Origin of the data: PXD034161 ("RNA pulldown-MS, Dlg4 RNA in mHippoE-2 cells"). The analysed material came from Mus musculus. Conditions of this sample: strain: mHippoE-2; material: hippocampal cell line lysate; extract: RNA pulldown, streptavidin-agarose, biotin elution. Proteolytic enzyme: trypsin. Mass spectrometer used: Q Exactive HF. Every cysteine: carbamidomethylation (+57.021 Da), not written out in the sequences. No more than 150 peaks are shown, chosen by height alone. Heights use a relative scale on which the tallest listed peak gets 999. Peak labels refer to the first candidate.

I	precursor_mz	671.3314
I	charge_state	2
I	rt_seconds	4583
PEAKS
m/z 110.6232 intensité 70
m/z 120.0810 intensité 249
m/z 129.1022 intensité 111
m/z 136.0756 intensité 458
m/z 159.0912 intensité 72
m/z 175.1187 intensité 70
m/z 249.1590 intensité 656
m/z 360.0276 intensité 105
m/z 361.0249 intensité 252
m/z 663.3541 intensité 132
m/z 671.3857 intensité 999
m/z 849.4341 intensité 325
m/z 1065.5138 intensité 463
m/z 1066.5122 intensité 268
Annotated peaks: 175.1187 y1 +R | 663.3541 y5 | 849.4341 y6 +W | 1065.5138 y8 +TD | 249.1590 a2 | 120.0810 imm. F | 136.0756 imm. Y | 159.0912 imm. W | 1066.5122 y8 M+1
Candidates:
#1 YITDWQNVFR	fairly high
Modifications: none
Error: -2.3 ppm
Bonds covered: 4 of 9
Species: Mus musculus
Order taken from the database: Y1-I2, T3-D4, Q6-F9